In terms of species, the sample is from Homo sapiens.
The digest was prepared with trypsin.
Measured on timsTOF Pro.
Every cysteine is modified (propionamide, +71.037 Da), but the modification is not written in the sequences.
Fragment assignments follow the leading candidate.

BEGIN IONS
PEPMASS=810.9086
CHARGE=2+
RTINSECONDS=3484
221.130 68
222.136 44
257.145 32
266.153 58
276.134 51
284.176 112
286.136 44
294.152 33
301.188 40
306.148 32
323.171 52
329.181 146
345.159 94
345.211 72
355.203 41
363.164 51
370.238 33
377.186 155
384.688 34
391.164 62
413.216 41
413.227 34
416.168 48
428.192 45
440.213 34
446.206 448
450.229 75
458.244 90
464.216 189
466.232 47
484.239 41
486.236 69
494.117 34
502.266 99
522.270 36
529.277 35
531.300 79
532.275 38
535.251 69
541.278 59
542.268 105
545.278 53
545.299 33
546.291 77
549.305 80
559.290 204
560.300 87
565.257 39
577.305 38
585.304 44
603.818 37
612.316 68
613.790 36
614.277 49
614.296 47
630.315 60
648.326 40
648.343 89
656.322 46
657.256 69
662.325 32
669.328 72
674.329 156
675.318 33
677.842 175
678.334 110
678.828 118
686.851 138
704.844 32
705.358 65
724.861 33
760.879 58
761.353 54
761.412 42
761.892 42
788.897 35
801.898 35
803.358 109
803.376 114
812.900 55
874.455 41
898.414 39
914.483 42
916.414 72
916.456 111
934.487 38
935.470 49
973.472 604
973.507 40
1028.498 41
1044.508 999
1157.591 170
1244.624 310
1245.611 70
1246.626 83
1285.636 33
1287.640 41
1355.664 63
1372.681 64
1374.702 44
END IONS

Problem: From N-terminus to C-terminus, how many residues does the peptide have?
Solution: 14 amino acid residues.

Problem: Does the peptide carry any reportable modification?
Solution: Negative.

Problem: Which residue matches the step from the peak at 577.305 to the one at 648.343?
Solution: Observed difference: 71.038. Matching residue: alanine (A). Residue mass: 71.037.

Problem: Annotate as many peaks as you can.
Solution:
284.176: y2 +HK
545.278: y4 +NF
674.329: y5 +E
803.376: y6 +E
916.456: y7 +L
973.472: y8 +G
1044.508: y9 +A
1157.591: y10 +I
1244.624: y11 +S
1372.681: y12 +Q
686.851: y12++
377.186: b3 +TFQ
464.216: b4 +S
577.305: b5 +I
648.343: b6 +A
705.358: b7 +G
656.322: y5-H2O
614.296: y11-NH3++
1355.664: y12-NH3
677.842: y12-H2O++
678.334: y12-NH3++
446.206: b4-H2O
559.290: b5-H2O
630.315: b6-H2O
221.130: a2
549.305: a5
801.898: precursor-H2O++
276.134: internal-FQ
329.181: internal-QSI
391.164: internal-ENF

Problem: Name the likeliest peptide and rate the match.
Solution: TFQSIAGLEENFHK, 99%

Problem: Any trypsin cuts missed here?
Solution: None were missed.

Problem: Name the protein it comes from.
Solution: Myc box-dependent-interacting protein 1 (BIN1, O00499), residues 241 to 254.